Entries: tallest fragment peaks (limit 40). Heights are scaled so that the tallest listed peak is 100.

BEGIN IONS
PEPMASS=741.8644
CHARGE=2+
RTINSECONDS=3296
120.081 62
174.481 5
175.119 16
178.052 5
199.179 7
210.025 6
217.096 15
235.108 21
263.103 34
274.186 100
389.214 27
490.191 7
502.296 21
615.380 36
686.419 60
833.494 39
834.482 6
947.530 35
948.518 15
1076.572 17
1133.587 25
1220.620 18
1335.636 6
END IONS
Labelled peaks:
175.119 y1
274.186 y2
389.214 y3
502.296 y4
615.380 y5
686.419 y6
833.494 y7
947.530 y8
1076.572 y9
1133.587 y10
1220.620 y11
1335.636 y12
263.103 b2
235.108 a2
120.081 immonium F
Call: FDSGENFALIDVR
How sure: near certain
Mods: none | Formula: C66H99N17O22 | Monoisotopic mass: 1481.7151 Da | Protein: Probable adenylyltransferase/sulfurtransferase MoeZ (RAM_05685, A0A9R0U6I5) | Protein positions: 297-309 | Organism: Amycolatopsis mediterranei | Neutral mass: 1481.714 Da | Residues the ladder does not order: none

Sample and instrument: The sample analysed here came from Amycolatopsis mediterranei S699. Sample conditions: material: cells. The enzyme used for digestion was trypsin. Analysis was carried out on Q Exactive.